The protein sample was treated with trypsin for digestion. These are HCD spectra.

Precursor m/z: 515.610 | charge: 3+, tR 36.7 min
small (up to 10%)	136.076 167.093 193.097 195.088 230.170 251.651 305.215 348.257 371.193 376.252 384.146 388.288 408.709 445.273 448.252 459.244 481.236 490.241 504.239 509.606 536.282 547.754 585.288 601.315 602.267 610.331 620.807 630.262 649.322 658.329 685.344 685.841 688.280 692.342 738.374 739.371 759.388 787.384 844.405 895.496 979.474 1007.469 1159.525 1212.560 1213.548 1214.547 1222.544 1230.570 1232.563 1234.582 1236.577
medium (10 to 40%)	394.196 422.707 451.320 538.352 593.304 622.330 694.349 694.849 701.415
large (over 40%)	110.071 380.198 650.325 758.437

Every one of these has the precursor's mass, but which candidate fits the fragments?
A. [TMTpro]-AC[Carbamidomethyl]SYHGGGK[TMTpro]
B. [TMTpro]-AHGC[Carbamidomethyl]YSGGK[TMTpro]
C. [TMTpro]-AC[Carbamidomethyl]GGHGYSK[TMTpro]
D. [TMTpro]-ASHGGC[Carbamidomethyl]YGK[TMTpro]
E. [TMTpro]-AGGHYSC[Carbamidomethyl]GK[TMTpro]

Candidate C.

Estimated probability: 0.99
What each peak is: 110.071: immonium H | 650.325: b4 | 758.437: y4 | 538.352: y2 | 422.707: b6(2+) | 394.196: b5(2+) | 701.415: y3 | 593.304: b3 | 451.320: y1 | 622.330: a4 | 376.252: b1 | 167.093: int. GH-CO | 305.215: whole tag | 195.088: int. GH | 448.252: y5(2+) | 536.282: b2 | 844.405: b6 | 787.384: b5 | 759.388: a5 | 585.288: y8(2+) | 136.076: immonium Y | 348.257: a1 | 504.239: b7(2+) | 895.496: y5 | 509.606: p-H2O(3+) | 1007.469: b7 | 979.474: a7 | 547.754: b8(2+)